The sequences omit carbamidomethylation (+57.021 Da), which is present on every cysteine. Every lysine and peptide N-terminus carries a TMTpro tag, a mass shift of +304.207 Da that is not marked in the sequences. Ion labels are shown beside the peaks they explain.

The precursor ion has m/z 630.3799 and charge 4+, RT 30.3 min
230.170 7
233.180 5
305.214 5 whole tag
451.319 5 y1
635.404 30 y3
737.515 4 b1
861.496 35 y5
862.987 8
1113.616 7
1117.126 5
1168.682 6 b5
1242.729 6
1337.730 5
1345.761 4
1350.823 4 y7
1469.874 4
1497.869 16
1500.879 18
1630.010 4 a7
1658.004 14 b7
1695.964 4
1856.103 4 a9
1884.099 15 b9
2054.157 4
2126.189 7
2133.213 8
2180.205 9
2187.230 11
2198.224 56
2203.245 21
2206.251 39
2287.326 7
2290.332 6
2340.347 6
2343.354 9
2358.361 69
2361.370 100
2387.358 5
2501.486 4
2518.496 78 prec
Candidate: KSSQEGKPEPSK - 0.90
Modified residues: only the fixed ones
Elemental formula: C86[13C]28H192N20[15N]8O33
Explained intensity: 31%
Observed mass: 2517.490 Da
Residues whose order the peaks leave open: S2-E5, G6-K7, P8-E9, P10-S11

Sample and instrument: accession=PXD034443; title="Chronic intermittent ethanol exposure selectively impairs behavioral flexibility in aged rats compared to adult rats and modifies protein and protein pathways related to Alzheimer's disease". Taxon: Rattus norvegicus. Proteins were proteolysed with trypsin. Tandem mass spectra were obtained on Q Exactive HF.